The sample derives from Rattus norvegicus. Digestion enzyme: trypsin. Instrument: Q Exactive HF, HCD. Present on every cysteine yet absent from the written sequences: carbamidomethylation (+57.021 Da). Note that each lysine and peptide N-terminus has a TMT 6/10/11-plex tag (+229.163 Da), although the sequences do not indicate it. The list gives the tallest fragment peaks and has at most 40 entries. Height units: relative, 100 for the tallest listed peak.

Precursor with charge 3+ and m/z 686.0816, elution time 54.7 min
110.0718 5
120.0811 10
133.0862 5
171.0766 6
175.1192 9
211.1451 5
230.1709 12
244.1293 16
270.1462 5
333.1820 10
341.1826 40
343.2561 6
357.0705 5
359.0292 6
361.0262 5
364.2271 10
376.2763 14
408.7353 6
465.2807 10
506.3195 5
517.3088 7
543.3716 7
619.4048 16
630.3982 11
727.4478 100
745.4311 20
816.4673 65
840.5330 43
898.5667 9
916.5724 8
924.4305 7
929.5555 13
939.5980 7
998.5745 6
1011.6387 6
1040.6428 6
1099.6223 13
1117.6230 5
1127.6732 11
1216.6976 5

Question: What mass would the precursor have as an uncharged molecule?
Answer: Subtract 1.00728 from the m/z and multiply the result by 3: 2055.223 Da.

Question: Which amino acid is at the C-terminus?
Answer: Arginine [R].

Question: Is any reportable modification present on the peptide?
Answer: Yes. The peptide carries the following: deamidation on N5.

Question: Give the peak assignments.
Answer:
mz,ion
727.4478,y6
816.4673,b6
840.5330,y7
745.4311,b5
929.5555,b7
1099.6223,b9-H2O
230.1709,intact tag
630.3982,b4
1127.6732,y10
364.2271,y6²⁺
175.1192,y1
543.3716,b3
939.5980,y8
517.3088,y4
343.2561,b1
998.5745,b8-H2O
1040.6428,y9
1117.6230,b9
211.1451,int(LP)
1216.6976,b10

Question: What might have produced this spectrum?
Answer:
- LSLSN(+0.98)AISTVLPLTQLR [95%]

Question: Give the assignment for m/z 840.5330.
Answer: Assignment for m/z 840.5330: y7, i.e. the last 7 residues (LPLTQLR), charge 1+.

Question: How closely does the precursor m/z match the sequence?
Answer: Computed m/z 686.0787, giving +4.2 ppm error.